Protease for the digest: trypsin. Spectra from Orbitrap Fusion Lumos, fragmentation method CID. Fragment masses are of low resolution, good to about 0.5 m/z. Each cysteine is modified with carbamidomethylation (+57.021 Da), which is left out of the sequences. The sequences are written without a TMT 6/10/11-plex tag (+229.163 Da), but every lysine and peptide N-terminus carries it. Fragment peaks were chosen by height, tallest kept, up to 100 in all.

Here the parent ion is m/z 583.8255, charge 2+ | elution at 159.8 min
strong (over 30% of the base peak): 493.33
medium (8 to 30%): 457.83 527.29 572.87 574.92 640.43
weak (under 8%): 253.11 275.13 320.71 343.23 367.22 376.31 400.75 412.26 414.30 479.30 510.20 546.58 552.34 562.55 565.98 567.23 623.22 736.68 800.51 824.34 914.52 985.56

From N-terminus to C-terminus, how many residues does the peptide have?
Residue count: 8.

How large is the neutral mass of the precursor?
Multiplying (m/z − 1.00728) by 2 gives a neutral mass of 1165.636 Da.

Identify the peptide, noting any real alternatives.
{"IALLCNAY": "very high"}

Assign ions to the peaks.
253.11	y2
343.23	b1
414.30	b2
510.20	y4-NH3
527.29	b3 or y4
574.92	precursor-H2O^2
640.43	b4
800.51	b5
914.52	b6
985.56	b7

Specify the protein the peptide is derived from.
Mediator of RNA polymerase II transcription subunit 23 (MED23, Q9ULK4), residues 474 to 481.

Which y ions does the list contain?
y2.

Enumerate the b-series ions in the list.
b1, b2, b4, b5, b6 and b7.

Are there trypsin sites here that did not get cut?
None present.